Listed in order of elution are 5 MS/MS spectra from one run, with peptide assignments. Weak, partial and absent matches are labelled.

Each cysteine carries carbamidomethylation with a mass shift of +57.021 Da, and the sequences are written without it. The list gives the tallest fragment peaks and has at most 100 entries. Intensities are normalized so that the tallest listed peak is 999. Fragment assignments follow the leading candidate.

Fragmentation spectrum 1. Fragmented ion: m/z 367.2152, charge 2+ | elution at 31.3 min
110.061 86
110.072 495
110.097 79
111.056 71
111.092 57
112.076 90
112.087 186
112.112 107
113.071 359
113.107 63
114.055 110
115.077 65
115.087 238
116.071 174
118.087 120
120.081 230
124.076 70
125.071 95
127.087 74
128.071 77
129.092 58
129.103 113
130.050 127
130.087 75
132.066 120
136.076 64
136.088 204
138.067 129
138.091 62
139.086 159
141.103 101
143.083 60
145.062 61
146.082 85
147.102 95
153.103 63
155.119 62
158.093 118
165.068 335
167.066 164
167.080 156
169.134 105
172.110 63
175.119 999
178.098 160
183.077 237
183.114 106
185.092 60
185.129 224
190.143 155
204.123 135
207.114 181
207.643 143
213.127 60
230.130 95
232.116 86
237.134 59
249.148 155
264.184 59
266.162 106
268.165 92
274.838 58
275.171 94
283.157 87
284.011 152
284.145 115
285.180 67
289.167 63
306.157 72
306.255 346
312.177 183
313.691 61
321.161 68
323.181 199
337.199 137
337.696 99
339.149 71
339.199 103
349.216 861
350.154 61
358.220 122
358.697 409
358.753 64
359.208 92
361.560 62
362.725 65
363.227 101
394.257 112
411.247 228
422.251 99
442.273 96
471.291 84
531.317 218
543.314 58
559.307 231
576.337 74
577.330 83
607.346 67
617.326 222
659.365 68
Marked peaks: -
Top hit: not identified

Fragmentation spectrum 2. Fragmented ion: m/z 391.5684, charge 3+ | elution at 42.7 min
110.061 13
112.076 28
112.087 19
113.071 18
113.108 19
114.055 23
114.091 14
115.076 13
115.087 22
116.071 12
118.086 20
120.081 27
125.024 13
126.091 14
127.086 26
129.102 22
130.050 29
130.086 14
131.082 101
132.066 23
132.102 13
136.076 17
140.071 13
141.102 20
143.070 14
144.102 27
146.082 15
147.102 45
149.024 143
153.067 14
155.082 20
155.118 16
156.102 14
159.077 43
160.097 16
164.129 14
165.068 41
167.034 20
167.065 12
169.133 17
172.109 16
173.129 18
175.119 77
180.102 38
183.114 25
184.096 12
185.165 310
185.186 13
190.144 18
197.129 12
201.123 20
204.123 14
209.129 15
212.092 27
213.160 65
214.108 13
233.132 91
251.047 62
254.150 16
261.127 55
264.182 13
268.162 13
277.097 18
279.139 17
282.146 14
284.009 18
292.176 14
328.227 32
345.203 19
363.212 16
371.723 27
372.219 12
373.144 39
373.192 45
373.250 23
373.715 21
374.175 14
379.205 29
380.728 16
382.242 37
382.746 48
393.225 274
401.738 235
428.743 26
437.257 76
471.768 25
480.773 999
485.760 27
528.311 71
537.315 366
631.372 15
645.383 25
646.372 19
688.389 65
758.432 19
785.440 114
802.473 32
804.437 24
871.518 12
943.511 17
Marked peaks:
* 112.087 = immonium R-NH3
* 120.081 = immonium F
* 127.086 = internal-PG-CO
* 131.082 = internal-SA-CO
* 155.082 = internal-PG
* 159.077 = internal-SA
* 173.129 = internal-LS-CO
* 175.119 = y1
* 183.114 = internal-LS-H2O
* 185.165 = a2
* 201.123 = internal-LS
* 213.160 = b2
* 268.162 = y4++
* 393.225 = y7-NH3++
* 401.738 = y7++
* 428.743 = y8-NH3++
* 437.257 = y8++
* 471.768 = y9-H2O++
* 480.773 = y9++
* 528.311 = y10-H2O++
* 537.315 = y10++
* 631.372 = y5-NH3
* 688.389 = y6-NH3
* 785.440 = y7-NH3
* 802.473 = y7
* 943.511 = y9-NH3
Top hit: VLSAPGLRGFR, very strong
From protein: NADH dehydrogenase [ubiquinone] iron-sulfur protein 7, mitochondrial (NDUFS7, O75251)

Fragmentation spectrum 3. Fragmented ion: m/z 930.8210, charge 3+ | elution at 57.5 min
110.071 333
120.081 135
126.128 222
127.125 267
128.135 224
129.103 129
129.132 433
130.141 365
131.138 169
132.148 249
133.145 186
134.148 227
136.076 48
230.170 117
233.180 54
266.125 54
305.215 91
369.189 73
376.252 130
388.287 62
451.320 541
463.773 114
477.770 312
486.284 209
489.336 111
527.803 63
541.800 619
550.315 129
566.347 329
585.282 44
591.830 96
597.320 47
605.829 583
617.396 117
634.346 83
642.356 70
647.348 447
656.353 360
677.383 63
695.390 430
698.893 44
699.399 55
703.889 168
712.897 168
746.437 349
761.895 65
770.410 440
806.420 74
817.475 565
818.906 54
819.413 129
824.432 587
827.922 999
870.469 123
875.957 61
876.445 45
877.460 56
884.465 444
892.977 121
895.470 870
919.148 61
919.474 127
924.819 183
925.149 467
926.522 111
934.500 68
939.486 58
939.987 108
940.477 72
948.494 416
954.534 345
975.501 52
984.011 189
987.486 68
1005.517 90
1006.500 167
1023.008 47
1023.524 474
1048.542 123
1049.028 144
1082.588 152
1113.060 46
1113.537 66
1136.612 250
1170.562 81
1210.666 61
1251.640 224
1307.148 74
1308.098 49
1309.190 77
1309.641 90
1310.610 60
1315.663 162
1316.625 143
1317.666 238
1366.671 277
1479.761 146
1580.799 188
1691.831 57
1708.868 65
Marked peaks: -
Top hit: unidentified

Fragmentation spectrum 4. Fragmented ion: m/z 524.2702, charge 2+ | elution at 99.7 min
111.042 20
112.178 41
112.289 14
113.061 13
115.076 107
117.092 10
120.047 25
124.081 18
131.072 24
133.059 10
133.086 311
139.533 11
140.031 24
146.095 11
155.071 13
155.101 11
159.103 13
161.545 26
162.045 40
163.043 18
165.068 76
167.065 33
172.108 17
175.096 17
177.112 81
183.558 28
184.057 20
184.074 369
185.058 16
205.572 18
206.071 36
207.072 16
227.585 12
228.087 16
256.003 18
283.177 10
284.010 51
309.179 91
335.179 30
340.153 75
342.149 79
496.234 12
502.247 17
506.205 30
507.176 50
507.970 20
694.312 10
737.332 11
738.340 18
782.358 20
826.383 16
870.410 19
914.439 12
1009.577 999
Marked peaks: -
Top hit: unidentified

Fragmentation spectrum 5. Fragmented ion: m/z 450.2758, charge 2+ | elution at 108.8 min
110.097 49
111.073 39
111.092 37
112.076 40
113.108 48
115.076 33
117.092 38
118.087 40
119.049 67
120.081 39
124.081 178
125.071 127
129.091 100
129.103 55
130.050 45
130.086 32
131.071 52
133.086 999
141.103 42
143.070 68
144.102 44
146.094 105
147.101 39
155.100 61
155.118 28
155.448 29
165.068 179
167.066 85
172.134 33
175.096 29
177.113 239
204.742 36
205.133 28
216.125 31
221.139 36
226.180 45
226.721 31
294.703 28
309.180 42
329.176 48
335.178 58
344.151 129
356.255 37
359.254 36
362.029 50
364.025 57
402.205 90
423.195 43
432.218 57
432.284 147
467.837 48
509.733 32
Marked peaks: -
Top hit: unassigned

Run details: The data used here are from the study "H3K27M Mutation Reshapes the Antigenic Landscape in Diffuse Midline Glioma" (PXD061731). Material from Homo sapiens was analysed. Conditions of this sample: strain: BT245; material: cells; genotype: H3K27M mutant (parental); health: diffuse midline glioma, H3K27-altered; treatment: untreated; medium: tumour stem medium; extract: HLA class I immunoprecipitation (W6/32). There was no protease digestion in this experiment. Which instrument and fragmentation? Orbitrap Exploris 480 and HCD.